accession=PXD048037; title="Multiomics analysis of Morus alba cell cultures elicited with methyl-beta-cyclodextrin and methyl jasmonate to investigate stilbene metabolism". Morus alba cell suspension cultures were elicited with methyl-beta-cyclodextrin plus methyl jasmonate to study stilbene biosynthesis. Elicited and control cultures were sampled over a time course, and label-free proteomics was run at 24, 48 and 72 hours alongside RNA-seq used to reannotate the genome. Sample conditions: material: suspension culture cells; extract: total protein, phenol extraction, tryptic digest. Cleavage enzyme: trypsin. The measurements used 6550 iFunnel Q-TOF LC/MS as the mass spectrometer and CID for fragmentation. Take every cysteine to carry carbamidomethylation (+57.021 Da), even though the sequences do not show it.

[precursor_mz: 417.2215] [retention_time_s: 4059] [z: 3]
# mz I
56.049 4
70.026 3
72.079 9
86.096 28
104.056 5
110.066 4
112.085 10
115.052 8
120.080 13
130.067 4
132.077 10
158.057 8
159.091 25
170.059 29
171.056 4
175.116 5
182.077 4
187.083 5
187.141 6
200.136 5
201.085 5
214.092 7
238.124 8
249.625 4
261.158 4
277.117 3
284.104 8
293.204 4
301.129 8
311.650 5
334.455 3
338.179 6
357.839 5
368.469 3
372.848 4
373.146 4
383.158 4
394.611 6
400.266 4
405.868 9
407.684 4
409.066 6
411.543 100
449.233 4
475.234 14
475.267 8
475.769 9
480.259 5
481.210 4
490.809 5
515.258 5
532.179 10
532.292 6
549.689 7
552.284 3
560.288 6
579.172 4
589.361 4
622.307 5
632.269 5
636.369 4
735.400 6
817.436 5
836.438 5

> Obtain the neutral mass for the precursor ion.
Evaluating 3 × (m/z − 1.00728) gives 1248.643 Da.

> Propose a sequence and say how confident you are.
  WNITLFHYR (secure)

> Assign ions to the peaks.
86.096 = Imm-L/I, 112.085 = Imm-R-NH3, 120.080 = Imm-F, 159.091 = Imm-W, 175.116 = y(1), 238.124 = y(3)++, 261.158 = LF internal, 284.104 = b(2)-NH3, 301.129 = b(2), 338.179 = y(2), 411.543 = precursor-NH3+++, 475.234 = y(3), 475.267 = y(7)++, 475.769 = y(7)++ isotope, 515.258 = b(4), 532.292 = y(8)++, 622.307 = y(4), 735.400 = y(5), 836.438 = y(6)

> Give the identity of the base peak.
The peak at m/z 411.543 is precursor-NH3+++: the whole peptide after loss of ammonia.

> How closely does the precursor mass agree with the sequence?
The deviation from the calculated m/z of 417.2207 is +1.8 ppm.

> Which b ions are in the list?
b2 and b4.